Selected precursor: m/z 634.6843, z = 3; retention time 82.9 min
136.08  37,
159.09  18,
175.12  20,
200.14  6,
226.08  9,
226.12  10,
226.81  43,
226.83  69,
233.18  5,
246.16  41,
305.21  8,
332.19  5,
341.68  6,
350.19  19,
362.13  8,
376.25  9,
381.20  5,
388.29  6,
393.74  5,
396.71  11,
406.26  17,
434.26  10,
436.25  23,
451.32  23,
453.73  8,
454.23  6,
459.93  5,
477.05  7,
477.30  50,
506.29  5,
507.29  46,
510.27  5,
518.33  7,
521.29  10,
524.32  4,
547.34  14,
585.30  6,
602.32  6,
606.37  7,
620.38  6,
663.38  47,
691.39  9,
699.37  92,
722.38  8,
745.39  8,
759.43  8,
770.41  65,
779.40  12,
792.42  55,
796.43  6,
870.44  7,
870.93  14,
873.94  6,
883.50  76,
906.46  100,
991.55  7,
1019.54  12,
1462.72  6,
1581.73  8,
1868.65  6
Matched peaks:
175.12 → y1
246.16 → y2
602.32 → y5
699.37 → y6
350.19 → y6++
770.41 → y7
883.50 → y8
406.26 → b1
477.30 → b2
663.38 → b3
792.42 → b4
906.46 → b5
1019.54 → b6
585.30 → y5-NH3
341.68 → y6-NH3++
991.55 → a6
226.12 → int PQ
454.23 → int PQLD
159.09 → immonium W
305.21 → whole tag
Rank 1: (+304.21)-TAWENIIAPQLDAR (0.99)
PTMs: a TMTpro tag on the N-terminus | Molecular formula: C79[13C]7H137N21[15N]2O25 | Cleavages seen: 11 of 13 | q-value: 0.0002

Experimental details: Digested with trypsin. The measurements were made on Orbitrap Fusion Lumos.